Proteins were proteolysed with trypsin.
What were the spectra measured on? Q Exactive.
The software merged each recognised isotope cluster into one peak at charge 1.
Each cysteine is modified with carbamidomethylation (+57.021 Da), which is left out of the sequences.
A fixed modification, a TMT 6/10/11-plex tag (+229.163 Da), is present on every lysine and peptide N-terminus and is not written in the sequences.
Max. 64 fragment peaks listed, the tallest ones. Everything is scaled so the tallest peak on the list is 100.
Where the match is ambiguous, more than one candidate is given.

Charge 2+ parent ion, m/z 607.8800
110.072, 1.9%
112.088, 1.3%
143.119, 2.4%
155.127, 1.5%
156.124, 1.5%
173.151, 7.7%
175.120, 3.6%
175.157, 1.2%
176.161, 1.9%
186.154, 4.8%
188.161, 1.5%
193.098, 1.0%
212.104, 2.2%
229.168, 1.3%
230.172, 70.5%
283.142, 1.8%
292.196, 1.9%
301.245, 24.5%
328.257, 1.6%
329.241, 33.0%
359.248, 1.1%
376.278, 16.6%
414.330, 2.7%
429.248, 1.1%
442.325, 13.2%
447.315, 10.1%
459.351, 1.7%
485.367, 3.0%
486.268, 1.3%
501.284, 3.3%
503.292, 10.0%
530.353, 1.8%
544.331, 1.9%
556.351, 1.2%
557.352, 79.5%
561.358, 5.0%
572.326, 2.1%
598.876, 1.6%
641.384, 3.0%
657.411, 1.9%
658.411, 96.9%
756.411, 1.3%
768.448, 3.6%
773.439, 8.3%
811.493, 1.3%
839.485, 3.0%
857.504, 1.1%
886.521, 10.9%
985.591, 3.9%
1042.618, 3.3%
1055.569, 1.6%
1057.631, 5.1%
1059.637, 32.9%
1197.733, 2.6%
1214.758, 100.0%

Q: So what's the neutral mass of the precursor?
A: The calculation (m/z − 1.00728) × 2 returns 1213.745 Da.

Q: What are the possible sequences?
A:
#1 VLDPNAK	very high

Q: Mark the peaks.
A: 212.104 int. PN; 230.172 cleaved tag; 283.142 int. PNA; 301.245 a1; 329.241 b1; 359.248 y1-NH3; 376.278 y1; 414.330 a2; 442.325 b2; 447.315 y2; 544.331 y3-NH3; 557.352 b3; 561.358 y3; 598.876 precursor-H2O 2+; 641.384 y4-NH3; 658.411 y4; 756.411 y5-NH3; 768.448 b5; 773.439 y5; 811.493 a6; 839.485 b6; 886.521 y6; 1214.758 precursor